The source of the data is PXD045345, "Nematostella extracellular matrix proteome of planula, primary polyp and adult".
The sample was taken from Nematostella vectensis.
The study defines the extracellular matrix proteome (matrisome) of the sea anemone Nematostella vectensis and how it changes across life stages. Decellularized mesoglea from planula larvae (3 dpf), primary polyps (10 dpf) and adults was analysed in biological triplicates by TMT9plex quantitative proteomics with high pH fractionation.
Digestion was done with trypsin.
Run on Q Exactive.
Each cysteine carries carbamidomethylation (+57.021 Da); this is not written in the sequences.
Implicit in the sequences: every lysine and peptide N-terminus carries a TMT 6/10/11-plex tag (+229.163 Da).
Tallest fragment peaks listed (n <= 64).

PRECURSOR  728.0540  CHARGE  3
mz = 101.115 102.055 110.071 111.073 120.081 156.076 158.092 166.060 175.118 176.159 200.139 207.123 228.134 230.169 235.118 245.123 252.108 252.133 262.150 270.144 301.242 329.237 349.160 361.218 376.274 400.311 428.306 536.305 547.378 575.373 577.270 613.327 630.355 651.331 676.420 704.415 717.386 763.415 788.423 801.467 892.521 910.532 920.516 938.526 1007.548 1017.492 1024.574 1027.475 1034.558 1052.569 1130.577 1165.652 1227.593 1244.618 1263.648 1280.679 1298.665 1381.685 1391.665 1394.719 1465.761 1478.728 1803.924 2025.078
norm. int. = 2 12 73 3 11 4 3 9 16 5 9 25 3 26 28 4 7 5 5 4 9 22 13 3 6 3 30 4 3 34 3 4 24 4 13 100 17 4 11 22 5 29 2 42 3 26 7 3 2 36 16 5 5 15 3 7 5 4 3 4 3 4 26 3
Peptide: VVFEPHNIDNASPATVSR
Posterior probability: 0.99
Molecular formula: C93[13C]4H153N26[15N]O30; Precursor error: +0.9 ppm; Explained intensity: 93%; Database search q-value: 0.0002
Interpreted peaks:
- 704.415: b4
- 110.071: imm. H
- 938.526: b6
- 1052.569: b7
- 575.373: b3
- 428.306: b2
- 910.532: a6
- 235.118: internal-PH
- 1803.924: b15-H2O
- 230.169: intact tag
- 1017.492: y10
- 207.123: internal-PH-CO
- 630.355: y6
- 801.467: b5
- 329.237: b1
- 717.386: y7
- 175.118: y1
- 1130.577: y11
- 1244.618: y12
- 676.420: a4
- 349.160: internal-PHN
- 102.055: imm. E
- 788.423: y8
- 120.081: imm. F
- 301.242: a1
- 200.139: internal-NI-CO
- 1024.574: a7
- 1280.679: b9
- 252.108: internal-HN
- 1165.652: b8
- 1227.593: y12-NH3
- 252.133: internal-PAT-H2O
- 262.150: y2
- 245.123: y2-NH3
- 270.144: internal-PAT
- 1381.685: y13
- 613.327: y6-NH3
- 1478.728: y14
- 1394.719: b10
- 111.073: imm. H isotope
- 577.270: internal-PHNID
- 361.218: y3
- 228.134: internal-NI
- 158.092: y1-NH3
- 547.378: a3
- 400.311: a2
- 1465.761: b11
- 1263.648: b9-NH3
- 1034.558: b7-H2O
- 920.516: b6-H2O